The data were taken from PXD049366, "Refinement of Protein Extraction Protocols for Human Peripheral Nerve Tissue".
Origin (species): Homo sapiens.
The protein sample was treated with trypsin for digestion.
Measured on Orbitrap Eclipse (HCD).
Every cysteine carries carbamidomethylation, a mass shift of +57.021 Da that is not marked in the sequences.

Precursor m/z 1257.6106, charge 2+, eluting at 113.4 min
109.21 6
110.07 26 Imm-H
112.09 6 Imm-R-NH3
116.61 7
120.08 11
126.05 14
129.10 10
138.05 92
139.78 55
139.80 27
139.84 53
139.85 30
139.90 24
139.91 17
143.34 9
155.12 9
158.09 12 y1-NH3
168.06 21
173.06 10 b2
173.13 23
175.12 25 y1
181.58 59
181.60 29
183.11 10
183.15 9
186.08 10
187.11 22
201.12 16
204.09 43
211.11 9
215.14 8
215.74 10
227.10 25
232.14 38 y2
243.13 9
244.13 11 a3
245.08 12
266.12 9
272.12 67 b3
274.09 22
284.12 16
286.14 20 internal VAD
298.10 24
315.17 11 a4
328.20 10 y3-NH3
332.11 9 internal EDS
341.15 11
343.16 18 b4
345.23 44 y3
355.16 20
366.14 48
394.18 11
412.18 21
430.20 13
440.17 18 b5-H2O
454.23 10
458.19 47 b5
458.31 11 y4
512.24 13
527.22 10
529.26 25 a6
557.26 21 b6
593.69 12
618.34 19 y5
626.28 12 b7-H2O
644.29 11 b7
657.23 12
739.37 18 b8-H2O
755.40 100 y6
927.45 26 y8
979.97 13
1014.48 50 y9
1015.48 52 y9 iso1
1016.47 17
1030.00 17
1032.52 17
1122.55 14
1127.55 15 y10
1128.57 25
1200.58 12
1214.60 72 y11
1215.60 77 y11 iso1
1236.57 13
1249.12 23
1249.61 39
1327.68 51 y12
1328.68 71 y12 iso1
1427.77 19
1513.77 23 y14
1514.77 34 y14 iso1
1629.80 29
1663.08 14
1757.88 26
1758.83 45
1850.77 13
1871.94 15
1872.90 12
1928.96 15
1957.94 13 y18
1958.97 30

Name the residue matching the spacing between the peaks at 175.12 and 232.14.
Observed difference: 57.02. Matching residue: glycine (G). Residue mass: 57.02.

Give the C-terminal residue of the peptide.
Arginine (R)

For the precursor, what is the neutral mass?
Neutral mass: 2513.207 Da; formula: (m/z − 1.00728) × 2.

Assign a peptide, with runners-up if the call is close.
  DGVADVSIEDSVISLSGDHCIIGR: 99%